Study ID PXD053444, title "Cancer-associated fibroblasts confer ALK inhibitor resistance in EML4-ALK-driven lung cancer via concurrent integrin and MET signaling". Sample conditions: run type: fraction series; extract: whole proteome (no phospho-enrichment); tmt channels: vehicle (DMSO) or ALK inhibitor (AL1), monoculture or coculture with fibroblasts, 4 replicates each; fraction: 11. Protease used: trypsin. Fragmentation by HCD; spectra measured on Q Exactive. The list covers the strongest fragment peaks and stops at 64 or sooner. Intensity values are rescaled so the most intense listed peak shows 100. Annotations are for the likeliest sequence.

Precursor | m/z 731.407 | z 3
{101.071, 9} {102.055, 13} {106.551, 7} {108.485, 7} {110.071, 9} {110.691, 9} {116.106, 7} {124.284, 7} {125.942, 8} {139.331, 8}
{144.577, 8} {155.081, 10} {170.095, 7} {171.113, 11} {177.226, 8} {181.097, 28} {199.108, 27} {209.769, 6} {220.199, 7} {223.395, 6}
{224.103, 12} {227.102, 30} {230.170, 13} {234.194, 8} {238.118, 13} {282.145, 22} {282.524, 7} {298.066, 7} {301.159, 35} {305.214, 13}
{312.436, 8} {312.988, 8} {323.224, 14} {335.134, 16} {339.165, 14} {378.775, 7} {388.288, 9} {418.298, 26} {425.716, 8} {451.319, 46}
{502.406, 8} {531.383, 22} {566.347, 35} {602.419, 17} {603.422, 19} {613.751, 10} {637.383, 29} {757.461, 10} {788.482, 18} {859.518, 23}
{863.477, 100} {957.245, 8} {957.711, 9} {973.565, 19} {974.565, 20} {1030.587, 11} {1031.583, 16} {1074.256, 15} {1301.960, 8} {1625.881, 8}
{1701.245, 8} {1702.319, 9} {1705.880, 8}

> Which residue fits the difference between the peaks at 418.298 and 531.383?
Gap of 113.085 observed, consistent with residue mass 113.084 for leucine or isoleucine (L/I).

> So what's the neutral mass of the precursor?
Neutral mass: 2191.199 Da; formula: (m/z − 1.00728) × 3.

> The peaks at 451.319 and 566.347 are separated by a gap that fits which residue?
The step is 115.028; aspartate (D) has residue mass 115.027 and matches it.

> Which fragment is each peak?
y5+ 863.477; y1+ 451.319; y2+ 566.347; y3+ 637.383; b1+ 418.298; b6+ 859.518; b2+ 531.383; b7+ isotope 974.565; b7+ 973.565; b5+ 788.482; b3+ 602.419; whole tag 305.214; Imm-E 102.055; b8+ 1030.587

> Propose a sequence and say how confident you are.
{"[TMTpro]-IIAEGANGPTTPEADK[TMTpro]": "99%"}

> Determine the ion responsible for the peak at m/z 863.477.
The ion at m/z 863.477 is y5+, corresponding to the last 5 residues (PEADK), charge 1+.

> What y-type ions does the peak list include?
y1, y2, y3 and y5.

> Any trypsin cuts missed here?
The peptide contains none.

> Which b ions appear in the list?
b1, b2, b3, b5, b6, b7 and b8.